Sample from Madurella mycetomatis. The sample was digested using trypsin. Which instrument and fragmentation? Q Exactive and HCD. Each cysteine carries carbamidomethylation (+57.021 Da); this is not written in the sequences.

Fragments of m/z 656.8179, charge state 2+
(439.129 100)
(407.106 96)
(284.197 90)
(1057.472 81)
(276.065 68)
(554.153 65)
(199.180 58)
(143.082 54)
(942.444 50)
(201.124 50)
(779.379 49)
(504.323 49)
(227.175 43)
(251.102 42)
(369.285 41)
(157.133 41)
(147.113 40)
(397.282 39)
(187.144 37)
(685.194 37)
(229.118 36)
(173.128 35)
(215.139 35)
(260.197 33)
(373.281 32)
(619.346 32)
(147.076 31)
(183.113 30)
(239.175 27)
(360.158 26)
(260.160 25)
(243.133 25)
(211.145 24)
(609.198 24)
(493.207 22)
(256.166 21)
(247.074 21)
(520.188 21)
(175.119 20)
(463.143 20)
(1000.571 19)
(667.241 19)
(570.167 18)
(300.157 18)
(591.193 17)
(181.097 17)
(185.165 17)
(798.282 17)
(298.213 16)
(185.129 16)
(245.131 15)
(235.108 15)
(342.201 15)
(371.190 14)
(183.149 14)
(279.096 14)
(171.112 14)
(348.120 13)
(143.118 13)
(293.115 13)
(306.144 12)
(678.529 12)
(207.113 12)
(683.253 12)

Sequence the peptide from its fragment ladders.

The precursor at m/z 656.8179 with charge 2+ has a neutral mass of 1311.621 Da.

y ions: C-terminus first, starting mass water plus a proton (19.018):
y1 147.113: +128.095 = K
y2 260.197: +113.084 = L/I
y3 373.281: +113.084 = L/I
y4 504.323: +131.042 = M
y5 619.346: +115.023 = D
y6 779.379: +160.033 = C(+57.02)
y7 942.444: +163.065 = Y
y8 1057.472: +115.028 = D
From the last y ion to the intact peptide (MH+): 255.16 = a gap, perhaps R + V

b fragments, read from the N-terminus, starting with one proton (1.007):
b2 143.082: +142.075 = a gap consistent with A + A
b3 256.166: +113.084 = L/I
b4 371.190: +115.024 = D

From these steps alone: {142.075}LDYCDMLLK. I and L are not distinguished.

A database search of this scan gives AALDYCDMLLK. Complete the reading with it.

Gap 142.075 -> AA (142.074)
Its calculated mass is 1311.620 Da, and the precursor gives 1311.621.

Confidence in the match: high, 99%
Peak identities: b2 143.08, y1 147.11, b3 256.17, y2 260.20, int ALD 300.16, int DML 360.16, b4 371.19, y3 373.28, int CDM 407.11, int DYC 439.13, y4 504.32, int CDML 520.19, int DYCD 554.15, int YCDM 570.17, y5 619.35, y6 779.38, y7 942.44, y8 1057.47